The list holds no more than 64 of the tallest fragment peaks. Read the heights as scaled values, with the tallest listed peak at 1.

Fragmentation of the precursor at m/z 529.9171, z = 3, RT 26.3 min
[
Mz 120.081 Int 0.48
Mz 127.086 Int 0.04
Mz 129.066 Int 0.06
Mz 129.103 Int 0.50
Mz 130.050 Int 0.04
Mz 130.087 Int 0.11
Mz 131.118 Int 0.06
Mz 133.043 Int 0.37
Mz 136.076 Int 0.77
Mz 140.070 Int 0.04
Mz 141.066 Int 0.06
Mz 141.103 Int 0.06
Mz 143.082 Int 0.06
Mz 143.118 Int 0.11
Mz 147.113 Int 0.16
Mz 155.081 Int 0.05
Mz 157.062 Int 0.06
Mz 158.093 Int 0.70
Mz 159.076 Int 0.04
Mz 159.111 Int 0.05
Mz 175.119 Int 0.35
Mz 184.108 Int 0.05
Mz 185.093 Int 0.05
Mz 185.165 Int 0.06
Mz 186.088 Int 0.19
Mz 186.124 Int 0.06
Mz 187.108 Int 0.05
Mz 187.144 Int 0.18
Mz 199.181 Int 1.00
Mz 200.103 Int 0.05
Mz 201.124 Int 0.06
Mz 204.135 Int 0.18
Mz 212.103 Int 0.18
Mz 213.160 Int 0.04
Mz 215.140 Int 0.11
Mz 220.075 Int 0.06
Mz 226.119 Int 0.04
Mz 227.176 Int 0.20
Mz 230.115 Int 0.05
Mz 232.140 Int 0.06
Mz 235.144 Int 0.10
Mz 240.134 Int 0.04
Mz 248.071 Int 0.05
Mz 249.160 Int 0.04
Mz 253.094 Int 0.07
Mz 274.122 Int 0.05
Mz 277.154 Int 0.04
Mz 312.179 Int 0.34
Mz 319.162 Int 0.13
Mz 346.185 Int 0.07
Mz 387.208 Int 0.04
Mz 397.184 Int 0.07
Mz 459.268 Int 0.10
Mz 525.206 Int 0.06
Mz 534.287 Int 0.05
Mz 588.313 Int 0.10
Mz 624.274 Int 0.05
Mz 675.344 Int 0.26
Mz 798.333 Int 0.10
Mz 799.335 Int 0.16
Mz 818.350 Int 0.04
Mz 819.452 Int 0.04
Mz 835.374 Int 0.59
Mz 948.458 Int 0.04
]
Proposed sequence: [+57.0215]-GAQTLYVPNC[+57.0215]DHR (less likely, 30%)
Matched peaks: immonium C(cam) (133.043), immonium Y (136.076), a2 (158.093), y1 (175.119), b2 (186.088), y2 (312.179), b4-H2O (397.184), y6 (798.333)

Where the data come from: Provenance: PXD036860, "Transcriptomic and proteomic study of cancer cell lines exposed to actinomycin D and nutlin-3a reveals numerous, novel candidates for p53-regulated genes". The material is from Homo sapiens. The sample: strain: A549; time: 48 h; medium: DMEM + 10% FBS 24 h, then serum-free DMEM 24 h. Digested with trypsin. These are HCD spectra acquired on Q Exactive.